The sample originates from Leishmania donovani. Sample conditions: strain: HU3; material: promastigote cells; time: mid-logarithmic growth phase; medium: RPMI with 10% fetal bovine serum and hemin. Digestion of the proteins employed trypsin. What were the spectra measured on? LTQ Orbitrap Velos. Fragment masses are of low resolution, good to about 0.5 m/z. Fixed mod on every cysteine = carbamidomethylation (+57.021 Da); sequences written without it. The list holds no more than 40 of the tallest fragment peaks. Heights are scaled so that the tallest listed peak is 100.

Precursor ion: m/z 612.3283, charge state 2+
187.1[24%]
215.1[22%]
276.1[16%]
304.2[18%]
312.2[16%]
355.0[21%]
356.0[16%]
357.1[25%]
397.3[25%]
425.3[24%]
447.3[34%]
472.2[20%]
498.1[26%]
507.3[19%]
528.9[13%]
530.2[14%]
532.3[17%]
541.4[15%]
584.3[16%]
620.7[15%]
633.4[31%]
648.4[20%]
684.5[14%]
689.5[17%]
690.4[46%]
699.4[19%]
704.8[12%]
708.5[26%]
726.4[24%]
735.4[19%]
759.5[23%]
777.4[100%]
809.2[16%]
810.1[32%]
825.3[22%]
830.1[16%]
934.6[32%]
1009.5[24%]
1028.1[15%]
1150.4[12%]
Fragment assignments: 498.1 = y3 +CYR, 825.3 = y6 +DLV, 187.1 = b2 +SV, 726.4 = b7, 708.5 = b7-H2O
What it could be:
#1 SVVIDLVCYR | 90%
Modified residues: only the fixed ones
Formula: C54H90N14O16S
Precursor error: +3.3 ppm
Matched intensity: 13%
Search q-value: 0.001
Precursor neutral mass: 1222.642 Da